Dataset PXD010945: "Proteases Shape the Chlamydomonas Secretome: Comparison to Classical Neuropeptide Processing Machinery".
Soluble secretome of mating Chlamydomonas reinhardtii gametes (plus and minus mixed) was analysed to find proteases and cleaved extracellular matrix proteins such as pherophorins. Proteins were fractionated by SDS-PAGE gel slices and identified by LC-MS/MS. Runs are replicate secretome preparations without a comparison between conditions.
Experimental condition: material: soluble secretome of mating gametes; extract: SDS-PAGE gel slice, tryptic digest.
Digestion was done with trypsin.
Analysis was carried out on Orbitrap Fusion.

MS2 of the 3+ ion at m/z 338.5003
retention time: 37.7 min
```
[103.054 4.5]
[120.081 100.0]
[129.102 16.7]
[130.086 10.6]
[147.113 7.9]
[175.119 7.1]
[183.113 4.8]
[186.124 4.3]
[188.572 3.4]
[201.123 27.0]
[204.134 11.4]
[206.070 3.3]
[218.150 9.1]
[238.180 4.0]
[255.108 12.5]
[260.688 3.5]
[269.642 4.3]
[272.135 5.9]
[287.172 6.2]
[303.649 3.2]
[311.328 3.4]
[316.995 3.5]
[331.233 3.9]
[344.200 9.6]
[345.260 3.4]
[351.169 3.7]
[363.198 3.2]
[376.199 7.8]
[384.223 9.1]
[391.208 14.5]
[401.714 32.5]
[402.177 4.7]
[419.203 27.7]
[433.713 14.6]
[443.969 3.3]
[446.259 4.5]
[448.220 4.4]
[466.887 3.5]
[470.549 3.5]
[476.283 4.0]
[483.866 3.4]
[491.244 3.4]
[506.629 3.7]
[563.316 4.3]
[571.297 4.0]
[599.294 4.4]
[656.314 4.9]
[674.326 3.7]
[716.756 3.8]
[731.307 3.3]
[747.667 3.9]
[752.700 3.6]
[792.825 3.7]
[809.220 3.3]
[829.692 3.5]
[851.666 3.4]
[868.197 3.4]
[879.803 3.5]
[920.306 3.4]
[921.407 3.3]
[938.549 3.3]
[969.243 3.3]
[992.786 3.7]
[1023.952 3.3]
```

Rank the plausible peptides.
{"FDRFPM(+15.99)GK": 0.99}

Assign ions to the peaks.
imm(F) at 120.08, y_1-H2O at 129.10, y_1-NH3 at 130.09, y_1 at 147.11, y_2-H2O at 186.12, y_2 at 204.13, DR internal at 272.14, y_3-CH4SO at 287.17, y_6-CH4SO++ at 344.20, y_3 at 351.17, y_6++ at 376.20, y_4-CH4SO at 384.22, a_3 at 391.21, y_7-CH4SO++ at 401.71, b_3-NH3 at 402.18, b_3 at 419.20, y_7++ at 433.71, y_4 at 448.22

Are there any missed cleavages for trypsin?
1 missed: after R3.

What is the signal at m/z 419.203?
The signal at m/z 419.203 corresponds to b_3, namely the first 3 residues (FDR), charge 1+.

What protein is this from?
Acetohydroxy-acid reductoisomerase (CHLRE_10g434750v5, A8IAT4), residues 378 to 385.

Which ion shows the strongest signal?
The ion observed at m/z 120.081 is imm(F). It represents the immonium ion of phenylalanine.